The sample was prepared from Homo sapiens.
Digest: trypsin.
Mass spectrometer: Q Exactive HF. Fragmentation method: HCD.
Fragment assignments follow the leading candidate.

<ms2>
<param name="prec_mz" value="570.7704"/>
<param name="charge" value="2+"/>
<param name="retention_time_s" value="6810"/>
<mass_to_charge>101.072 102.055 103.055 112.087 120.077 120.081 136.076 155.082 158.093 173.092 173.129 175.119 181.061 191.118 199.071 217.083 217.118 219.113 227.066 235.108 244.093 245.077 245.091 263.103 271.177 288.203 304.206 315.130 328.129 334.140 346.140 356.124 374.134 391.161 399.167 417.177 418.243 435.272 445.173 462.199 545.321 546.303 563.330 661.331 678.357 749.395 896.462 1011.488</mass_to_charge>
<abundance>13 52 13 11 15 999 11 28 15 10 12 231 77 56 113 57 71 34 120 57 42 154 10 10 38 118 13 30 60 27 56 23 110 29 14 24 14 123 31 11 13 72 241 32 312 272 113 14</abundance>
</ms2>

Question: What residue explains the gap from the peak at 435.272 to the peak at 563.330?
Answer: The gap is 128.058, which matches glutamine (Q), residue mass 128.059.

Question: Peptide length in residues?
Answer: 9 residues.

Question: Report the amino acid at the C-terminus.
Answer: It is arginine (R).

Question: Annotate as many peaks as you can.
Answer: 175.119 is y1 +R, 288.203 is y2 +L, 435.272 is y3 +F, 563.330 is y4 +Q, 678.357 is y5 +D, 749.395 is y6 +A, 896.462 is y7 +F, 1011.488 is y8 +D, 245.077 is b2 +ED, 158.093 is y1-NH3, 271.177 is y2-NH3, 418.243 is y3-NH3, 545.321 is y4-H2O, 546.303 is y4-NH3, 661.331 is y5-NH3, 227.066 is b2-H2O, 374.134 is b3-H2O, 445.173 is b4-H2O, 102.055 is a1, 217.083 is a2, 191.118 is internal FA-CO, 219.113 is internal FA, 235.108 is internal DF-CO, 244.093 is internal DQ, 263.103 is internal DF, 315.130 is internal ADQ, 334.140 is internal DFA, 391.161 is internal DQF, 462.199 is internal FADQ, 101.072 is immonium Q, 112.087 is immonium R-NH3, 120.081 is immonium F

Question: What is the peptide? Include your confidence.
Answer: EDFADQFLR (99%)

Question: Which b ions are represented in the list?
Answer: b2.

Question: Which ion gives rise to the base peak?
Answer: m/z 120.081 corresponds to immonium F, i.e. the immonium ion of phenylalanine.

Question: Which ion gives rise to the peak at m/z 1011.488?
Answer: Peak at m/z 1011.488, assigned y8: the last 8 residues (DFADQFLR), charge 1+.